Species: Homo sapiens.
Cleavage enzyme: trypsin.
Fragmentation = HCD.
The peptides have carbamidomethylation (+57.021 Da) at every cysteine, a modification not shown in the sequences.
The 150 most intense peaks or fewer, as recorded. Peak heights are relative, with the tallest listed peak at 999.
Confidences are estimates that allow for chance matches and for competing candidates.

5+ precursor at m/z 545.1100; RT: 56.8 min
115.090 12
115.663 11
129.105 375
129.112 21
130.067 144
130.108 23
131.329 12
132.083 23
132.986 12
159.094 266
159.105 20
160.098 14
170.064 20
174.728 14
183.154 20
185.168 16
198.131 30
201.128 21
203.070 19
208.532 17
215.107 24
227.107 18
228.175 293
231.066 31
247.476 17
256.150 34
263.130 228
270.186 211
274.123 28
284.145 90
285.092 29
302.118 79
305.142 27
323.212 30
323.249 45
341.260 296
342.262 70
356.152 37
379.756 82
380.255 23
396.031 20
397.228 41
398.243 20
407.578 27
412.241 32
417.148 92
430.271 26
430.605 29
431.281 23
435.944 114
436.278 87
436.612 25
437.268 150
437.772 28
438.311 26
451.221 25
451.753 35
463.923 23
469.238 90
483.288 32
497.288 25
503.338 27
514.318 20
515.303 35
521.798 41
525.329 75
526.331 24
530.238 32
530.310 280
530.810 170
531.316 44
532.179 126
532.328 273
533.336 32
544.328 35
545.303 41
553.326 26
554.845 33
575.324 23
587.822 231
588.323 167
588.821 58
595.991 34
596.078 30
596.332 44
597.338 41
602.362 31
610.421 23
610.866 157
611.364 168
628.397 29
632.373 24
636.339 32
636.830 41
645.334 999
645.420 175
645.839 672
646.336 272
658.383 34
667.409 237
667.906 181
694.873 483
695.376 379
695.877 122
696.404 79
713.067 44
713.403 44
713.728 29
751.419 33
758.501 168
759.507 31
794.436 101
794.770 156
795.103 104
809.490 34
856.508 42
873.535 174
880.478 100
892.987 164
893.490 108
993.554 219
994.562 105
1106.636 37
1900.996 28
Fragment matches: 129.105 y1-H2O | 130.108 y1-H2O M+1 | 159.094 immonium W | 160.098 immonium W M+1 | 203.070 int(DD-CO) | 215.107 int(VD) | 227.107 int(PE) | 228.175 b2 | 231.066 int(DD) | 256.150 int(PW-CO) | 274.123 int(DW-CO) | 284.145 int(PW) | 302.118 int(DW) | 323.212 y5 2+ | 323.249 b3-H2O | 341.260 b3 | 342.262 b3 M+1 | 356.152 int(PEE) | 379.756 y6 2+ | 380.255 y6 2+ M+1 | 397.228 int(PWL) | 407.578 b10 3+ | 412.241 int(KPW) | 417.148 int(DDW) | 431.281 y3 | 437.268 y7 2+ | 437.772 y7 2+ M+1 | 438.311 b4 | 469.238 int(IPEE) | 514.318 y4-H2O | 515.303 y4-NH3 | 521.798 y8-NH3 2+ | 525.329 int(LKPW) | 526.331 int(LKPW) M+1 | 530.310 y8 2+ | 530.810 y8 2+ M+1 | 531.316 y8 2+ M+2 | 532.179 int(DDWD) | 532.328 y4 | 533.336 y4 M+1 | 587.822 y9 2+ | 588.323 y9 2+ M+1 | 588.821 y9 2+ M+2 | 597.338 int(PEELK) | 610.866 b10 2+ | 611.364 b10 2+ M+1 | 636.339 y10-H2O 2+ | 636.830 y10-NH3 2+ | 645.334 y10 2+ | 645.420 y5 | 645.839 y10 2+ M+1 | 646.336 y10 2+ M+2 | 667.409 b11 2+ | 667.906 b11 2+ M+1 | 694.873 y11 2+ | 695.376 y11 2+ M+1 | 695.877 y11 2+ M+2 | 696.404 b6 | 751.419 y12 2+ | 758.501 y6 | 759.507 y6 M+1 | 794.436 y19 3+ | 794.770 y19 3+ M+1 | 795.103 y19 3+ M+2 | 809.490 b7 | 856.508 y7-NH3 | 873.535 y7 | 892.987 y14 2+ | 893.490 y14 2+ M+1
Putative peptide: VKIPEELKPWLVDDWDLITRQK (prob. 0.99)
Modifications: none; Theoretical neutral mass: 2720.4901 Da; Share of listed intensity explained: 79%